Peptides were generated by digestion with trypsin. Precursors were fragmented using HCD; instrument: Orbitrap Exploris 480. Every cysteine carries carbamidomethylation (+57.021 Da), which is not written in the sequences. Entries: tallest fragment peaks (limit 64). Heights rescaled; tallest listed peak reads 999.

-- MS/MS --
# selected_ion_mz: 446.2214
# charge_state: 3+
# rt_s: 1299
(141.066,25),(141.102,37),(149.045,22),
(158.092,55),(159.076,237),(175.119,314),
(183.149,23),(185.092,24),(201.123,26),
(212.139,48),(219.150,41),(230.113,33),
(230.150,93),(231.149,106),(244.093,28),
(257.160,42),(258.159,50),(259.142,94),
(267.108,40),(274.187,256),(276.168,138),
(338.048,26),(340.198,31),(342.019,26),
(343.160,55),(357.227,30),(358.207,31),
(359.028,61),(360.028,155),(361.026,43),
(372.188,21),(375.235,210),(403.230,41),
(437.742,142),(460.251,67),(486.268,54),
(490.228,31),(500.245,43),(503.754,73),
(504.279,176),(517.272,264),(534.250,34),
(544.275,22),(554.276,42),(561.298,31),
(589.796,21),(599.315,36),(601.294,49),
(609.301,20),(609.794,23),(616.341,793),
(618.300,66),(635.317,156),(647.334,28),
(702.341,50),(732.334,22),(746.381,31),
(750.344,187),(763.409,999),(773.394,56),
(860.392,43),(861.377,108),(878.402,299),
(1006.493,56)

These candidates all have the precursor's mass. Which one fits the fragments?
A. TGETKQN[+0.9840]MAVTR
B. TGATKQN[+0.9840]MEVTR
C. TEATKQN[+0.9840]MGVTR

(B)
The b and y ion matches total 6 for A, 15 for B and 4 for C.

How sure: very strong, 99%
Peak identities: y1 at 175.119; y2 at 276.168; y3 at 375.235; y4 at 504.279; y5 at 635.317; y6 at 750.344; y7 at 878.402; y8 at 1006.493; y8++ at 503.754; y9++ at 554.276; y10++ at 589.796; y11++ at 618.300; b2 at 159.076; b3 at 230.113; b7 at 702.341; y1-NH3 at 158.092; y2-NH3 at 259.142; y3-H2O at 357.227; y3-NH3 at 358.207; y4-H2O at 486.268; y6-H2O at 732.334; y7-H2O at 860.392; y7-NH3 at 861.377; y11-H2O++ at 609.301; y11-NH3++ at 609.794; b2-H2O at 141.066; b7-NH3++ at 343.160; internal VT at 201.123; internal TK-H2O at 212.139; internal TK at 230.150; internal QN[+0.9840] at 244.093; internal KQ at 257.160; internal KQN[+0.9840] at 372.188